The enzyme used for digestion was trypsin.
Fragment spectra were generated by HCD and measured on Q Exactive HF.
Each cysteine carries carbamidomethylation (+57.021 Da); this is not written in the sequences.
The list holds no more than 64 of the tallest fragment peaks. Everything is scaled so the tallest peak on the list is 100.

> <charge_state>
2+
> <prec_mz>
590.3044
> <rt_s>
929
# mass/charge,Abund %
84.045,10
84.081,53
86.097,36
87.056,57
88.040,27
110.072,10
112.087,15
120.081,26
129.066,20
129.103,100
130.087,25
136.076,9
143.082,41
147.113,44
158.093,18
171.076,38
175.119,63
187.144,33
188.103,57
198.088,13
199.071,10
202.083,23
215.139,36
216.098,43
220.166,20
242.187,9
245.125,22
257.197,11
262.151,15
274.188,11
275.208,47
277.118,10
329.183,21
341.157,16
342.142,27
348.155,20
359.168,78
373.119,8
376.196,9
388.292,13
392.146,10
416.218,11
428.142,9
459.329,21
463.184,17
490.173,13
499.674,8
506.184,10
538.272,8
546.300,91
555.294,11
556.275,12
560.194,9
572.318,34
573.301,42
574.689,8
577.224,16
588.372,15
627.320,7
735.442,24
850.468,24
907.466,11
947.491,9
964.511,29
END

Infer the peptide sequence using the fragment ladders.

For precursor m/z 590.3044 and charge 2+: neutral mass 1178.594 Da.

With water plus a proton (19.018) as the starting point, the y ladder from the C-terminus reads:
y1 147.113: +128.095 = K
y2 275.208: +128.095 = K
y3 388.292: +113.084 = L/I
y4 459.329: +71.037 = A
y5 588.372: +129.043 = E
y6 735.442: +147.070 = F
y7 850.468: +115.026 = D
y8 964.511: +114.043 = N
Beyond the last y ion, up to the whole peptide (MH+): 215.09 = a gap (could be N + T, or Q + S, in either order)

Combined: [215.09]NDFEALKK. These steps give only the mass of each gap. Any L could be I.

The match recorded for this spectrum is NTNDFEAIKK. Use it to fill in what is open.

- NT: calculated 215.091, observed 215.09
Calculated mass 1178.593 Da; observed 1178.594 Da.

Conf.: 0.99
Ion assignments: y1-H2O 129.103, a2 188.103, a1 87.056, imm K-NH3 84.081, y2 275.208, y1 147.113, b2 216.098, imm L/I 86.097, y8 964.511, imm D 88.040, imm F 120.081, y1-NH3 130.087, y7 850.468, y6 735.442, y4 459.329, internal FEA 348.155, internal DFEA 463.184, y5 588.372, b2-H2O 198.088, y3 388.292, y2-H2O 257.197, internal DFE 392.146, imm E-H2O 84.045, b2-NH3 199.071, y8-NH3 947.491, b4-NH3 428.142